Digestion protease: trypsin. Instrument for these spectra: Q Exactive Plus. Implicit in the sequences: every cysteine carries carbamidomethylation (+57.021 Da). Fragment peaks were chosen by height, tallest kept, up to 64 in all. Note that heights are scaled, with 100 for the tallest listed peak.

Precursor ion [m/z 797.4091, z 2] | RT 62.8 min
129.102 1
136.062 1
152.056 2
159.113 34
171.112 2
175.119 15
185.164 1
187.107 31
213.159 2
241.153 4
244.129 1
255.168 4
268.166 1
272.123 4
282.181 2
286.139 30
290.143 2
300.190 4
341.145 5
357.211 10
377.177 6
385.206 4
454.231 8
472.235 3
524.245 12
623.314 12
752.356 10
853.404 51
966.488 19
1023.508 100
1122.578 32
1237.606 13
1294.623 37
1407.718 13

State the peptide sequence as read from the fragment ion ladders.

A precursor at m/z 797.4091 with charge 2+ means a neutral mass of 1592.804 Da.

The y ions, taken from the C-terminus, build up from water plus a proton (19.018):
y1 175.119: +156.101 = R
y2 290.143: +115.024 = D
y3 377.177: +87.034 = S
y4 524.245: +147.068 = F
y5 623.314: +99.069 = V
y6 752.356: +129.042 = E
y7 853.404: +101.048 = T
y8 966.488: +113.084 = L/I
y9 1023.508: +57.020 = G
y10 1122.578: +99.070 = V
y11 1237.606: +115.028 = D
y12 1294.623: +57.017 = G
y13 1407.718: +113.095 = L/I
Final y -> MH+: 186.09 = possibly W, or S + V (order not shown)

Start at 1.007 (a proton) and follow the b series from the N-terminus:
b2 187.107: +186.100 = possibly S + V (order not shown)
b3 300.190: +113.083 = L/I
b4 357.211: +57.021 = G
b5 472.235: +115.024 = D

From these steps alone: <gap 186.100>LGDVGLTEVFSDR. Any L could be I.

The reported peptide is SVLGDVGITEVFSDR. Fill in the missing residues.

186.100 Da is SV, whose residues add up to 186.100.
Calculated mass 1592.805 Da; observed 1592.804 Da.

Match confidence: 0.99
Peak labels: 159.113 -> a2; 171.112 -> internal-LG; 175.119 -> y1; 185.164 -> internal-VL-CO; 187.107 -> b2; 213.159 -> internal-VL; 272.123 -> internal-GDV; 282.181 -> b3-H2O; 286.139 -> internal-LGD; 290.143 -> y2; 300.190 -> b3; 357.211 -> b4; 377.177 -> y3; 385.206 -> internal-VLGD; 454.231 -> b5-H2O; 472.235 -> b5; 524.245 -> y4; 623.314 -> y5; 752.356 -> y6; 853.404 -> y7; 966.488 -> y8; 1023.508 -> y9; 1122.578 -> y10; 1237.606 -> y11; 1294.623 -> y12; 1407.718 -> y13